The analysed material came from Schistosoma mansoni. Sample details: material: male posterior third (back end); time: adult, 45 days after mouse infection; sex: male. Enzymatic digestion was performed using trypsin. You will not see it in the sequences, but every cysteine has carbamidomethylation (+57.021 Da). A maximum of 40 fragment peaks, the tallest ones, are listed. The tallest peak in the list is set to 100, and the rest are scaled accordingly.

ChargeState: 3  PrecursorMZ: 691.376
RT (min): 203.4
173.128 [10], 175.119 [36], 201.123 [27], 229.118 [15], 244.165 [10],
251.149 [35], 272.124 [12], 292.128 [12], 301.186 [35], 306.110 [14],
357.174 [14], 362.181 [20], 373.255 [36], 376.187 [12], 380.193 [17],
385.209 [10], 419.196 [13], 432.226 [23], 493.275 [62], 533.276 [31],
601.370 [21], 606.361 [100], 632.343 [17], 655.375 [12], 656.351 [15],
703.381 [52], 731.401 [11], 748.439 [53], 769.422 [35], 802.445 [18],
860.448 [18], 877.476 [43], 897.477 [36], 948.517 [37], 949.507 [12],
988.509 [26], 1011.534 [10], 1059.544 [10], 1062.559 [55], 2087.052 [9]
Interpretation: HLEIIYQINAEFLDVVR
Reliability: very high
Modifications: none; Formula: C96H150N24O27; Calculated monoisotopic mass: 2071.1102 Da; Explained intensity: 70%; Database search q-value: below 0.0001; Protein's organism: Schistosoma mansoni; Stretches of unproven order: H1-L2, L13-D14
Peak assignments: y1 +R (175.119), y3 +VV (373.255), y5 +LD (601.370), y5^2+ (301.186), y6 +F (748.439), y7 +E (877.476), y8 +A (948.517), y9 +N (1062.559), b2 +HL (251.149), b3 +E (380.193), b4 +I (493.275), b5 +I (606.361), b6 +Y (769.422), b7 +Q (897.477), b16^2+ (949.507), y6-NH3 (731.401), y7-NH3 (860.448), b3-H2O (362.181), int. LD-CO (201.123), int. LD (229.118), int. YQ (292.128), int. FLD (376.187)